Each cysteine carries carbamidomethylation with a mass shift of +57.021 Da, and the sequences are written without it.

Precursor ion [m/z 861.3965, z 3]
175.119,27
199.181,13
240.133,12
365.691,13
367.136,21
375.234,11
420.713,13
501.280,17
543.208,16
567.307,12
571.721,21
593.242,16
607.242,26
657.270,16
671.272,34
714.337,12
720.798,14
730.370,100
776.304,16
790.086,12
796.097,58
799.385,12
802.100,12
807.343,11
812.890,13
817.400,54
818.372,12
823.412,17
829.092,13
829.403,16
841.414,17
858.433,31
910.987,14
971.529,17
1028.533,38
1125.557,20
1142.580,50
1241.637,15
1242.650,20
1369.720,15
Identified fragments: 175.119 y1 +R, 375.234 y3 +IS, 730.370 y6 +PEE, 365.691 y6^2, 858.433 y7 +Q, 971.529 y8 +I, 1028.533 y9 +G, 1142.580 y10 +N, 1241.637 y11 +V, 1369.720 y12 +Q, 367.136 b3 +DNH, 776.304 b7, 543.208 b10^2 +HGD, 571.721 b11^2 +G, 607.242 b12^2 +A, 671.272 b13^2 +Q, 720.798 b14^2 +V, 841.414 y7-NH3, 420.713 y7-H2O^2, 1125.557 y10-NH3, 1242.650 y11+i
ID: DNHHQGSHGDGAQVNGIQPEEISR
ID confidence: near certain
PTMs: none; Molecular formula: C104H160N38O40; Precursor mass error: +0.9 ppm; Bonds covered: 13 of 23; From protein: General vesicular transport factor p115 (Uso1, Q9Z1Z0); Protein positions: 711-734; Taxon: Mus musculus; Precursor neutral mass: 2581.168 Da; Stretches of unproven order: D1-H3, H4-S7, H8-D10, P19-E21, I22-S23

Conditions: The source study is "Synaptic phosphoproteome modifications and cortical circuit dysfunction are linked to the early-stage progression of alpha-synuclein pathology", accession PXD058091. Taxon: Mus musculus. Recorded for this sample: strain: C57; material: sensorimotor cortex homogenate; treatment: alpha-synuclein preformed fibrils; time: 3 months post-injection; extract: phosphopeptide enrichment (PolyMAC). The protease here was trypsin. Peptides were fragmented with HCD and the spectra were recorded on Orbitrap Fusion Lumos.